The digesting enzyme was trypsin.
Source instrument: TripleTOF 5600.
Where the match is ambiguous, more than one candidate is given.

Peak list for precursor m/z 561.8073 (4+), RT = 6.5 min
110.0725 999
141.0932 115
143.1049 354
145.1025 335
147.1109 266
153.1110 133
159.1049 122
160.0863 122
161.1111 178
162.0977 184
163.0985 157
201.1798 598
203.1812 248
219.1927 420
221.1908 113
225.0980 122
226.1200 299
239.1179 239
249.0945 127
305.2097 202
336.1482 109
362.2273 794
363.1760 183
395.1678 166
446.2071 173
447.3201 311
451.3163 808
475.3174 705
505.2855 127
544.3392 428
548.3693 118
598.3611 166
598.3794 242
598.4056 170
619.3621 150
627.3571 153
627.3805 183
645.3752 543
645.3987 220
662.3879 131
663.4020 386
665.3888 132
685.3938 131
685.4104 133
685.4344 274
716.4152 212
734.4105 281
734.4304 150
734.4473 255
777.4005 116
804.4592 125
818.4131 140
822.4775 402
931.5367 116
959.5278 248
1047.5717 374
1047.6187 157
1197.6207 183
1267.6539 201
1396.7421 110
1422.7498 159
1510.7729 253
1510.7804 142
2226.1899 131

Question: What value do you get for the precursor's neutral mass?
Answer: Computed: 2243.200 Da. Method: (m/z − 1.00728) × 4.

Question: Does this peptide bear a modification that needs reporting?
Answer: Yes, namely an iTRAQ 8-plex tag on the N-terminus and an iTRAQ 8-plex tag on K15.

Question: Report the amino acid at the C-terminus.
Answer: Lysine, i.e. K.

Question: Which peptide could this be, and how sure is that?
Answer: [iTRAQ8plex]-GLSTAPQHTPQHSFK[iTRAQ8plex], 0.99

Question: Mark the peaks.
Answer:
ion	m/z
Imm-H	110.07
y1	451.32
b1	362.23
b2	475.32
b3-H2O	544.34
y4	822.48
b4	663.40
y6	1047.57
a2	447.32
b7	959.53
y2	598.38
b4-H2O	645.40
b5-H2O	716.42
cleaved tag	305.21
y8-H2O	1267.65
internal PQH	363.18
b9	1197.62
b11	1422.75
b5	734.43
y10	1510.78
y3	685.41
y4-H2O	804.46
internal HS	225.10
a7	931.54
y9-NH3	1396.74

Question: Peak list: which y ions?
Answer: y1, y2, y3, y4, y6 and y10.